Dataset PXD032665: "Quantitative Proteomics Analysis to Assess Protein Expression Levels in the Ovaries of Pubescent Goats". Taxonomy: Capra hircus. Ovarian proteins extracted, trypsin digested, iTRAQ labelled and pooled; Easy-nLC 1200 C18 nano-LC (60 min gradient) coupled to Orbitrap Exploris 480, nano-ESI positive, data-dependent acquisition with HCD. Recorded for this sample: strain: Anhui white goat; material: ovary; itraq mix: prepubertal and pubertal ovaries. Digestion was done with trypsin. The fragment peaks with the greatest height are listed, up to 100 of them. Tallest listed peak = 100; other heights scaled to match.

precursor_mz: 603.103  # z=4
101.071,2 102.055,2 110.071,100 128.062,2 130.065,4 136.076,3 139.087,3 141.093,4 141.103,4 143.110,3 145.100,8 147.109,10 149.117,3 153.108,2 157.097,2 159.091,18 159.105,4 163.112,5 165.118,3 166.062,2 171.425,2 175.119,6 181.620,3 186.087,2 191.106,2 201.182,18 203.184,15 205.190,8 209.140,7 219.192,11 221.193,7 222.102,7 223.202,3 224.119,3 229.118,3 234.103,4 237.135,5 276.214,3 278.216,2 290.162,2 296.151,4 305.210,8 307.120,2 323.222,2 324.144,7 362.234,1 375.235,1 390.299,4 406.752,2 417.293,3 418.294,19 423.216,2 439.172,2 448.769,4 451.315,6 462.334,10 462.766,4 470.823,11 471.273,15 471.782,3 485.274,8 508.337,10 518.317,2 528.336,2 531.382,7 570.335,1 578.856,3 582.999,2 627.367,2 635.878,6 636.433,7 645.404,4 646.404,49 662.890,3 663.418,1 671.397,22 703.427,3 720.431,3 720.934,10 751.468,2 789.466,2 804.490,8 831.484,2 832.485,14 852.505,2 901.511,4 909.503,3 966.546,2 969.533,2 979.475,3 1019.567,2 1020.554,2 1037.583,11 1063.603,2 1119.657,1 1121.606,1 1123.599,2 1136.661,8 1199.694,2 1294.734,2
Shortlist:
  [iTRAQ8plex]-ILDWHVANTD[Carbamidomethyl]K[iTRAQ8plex]K[iTRAQ8plex] - good, 90%
Modifications: an iTRAQ 8-plex tag on the N-terminus, carbamidomethylation on D10, an iTRAQ 8-plex tag on K11 and an iTRAQ 8-plex tag on K12; Elemental formula: C88[13C]21H177N28[15N]3O29; Calculated monoisotopic mass: 2408.3944 Da; Matched intensity: 52%; Bonds covered: 10 of 11; Neutral mass: 2408.383 Da; Residues whose order the peaks leave open: D10-K11
Annotation: 451.315 -> y1, 528.336 -> y3++, 578.856 -> y4++, 635.878 -> y5++, 671.397 -> y6++, 720.934 -> y7++, 789.466 -> y8++, 418.294 -> b1, 531.382 -> b2, 646.404 -> b3, 832.485 -> b4, 969.533 -> b5, 485.274 -> b5++, 570.335 -> b7++, 627.367 -> y5-NH3++, 662.890 -> y6-NH3++, 390.299 -> a1, 804.490 -> a4, 186.087 -> internal-AN, 209.140 -> internal-HV-CO, 229.118 -> internal-LD, 237.135 -> internal-HV, 296.151 -> internal-WH-CO, 324.144 -> internal-WH, 439.172 -> internal-DWH, 110.071 -> immonium H, 159.091 -> immonium W, 305.210 -> intact tag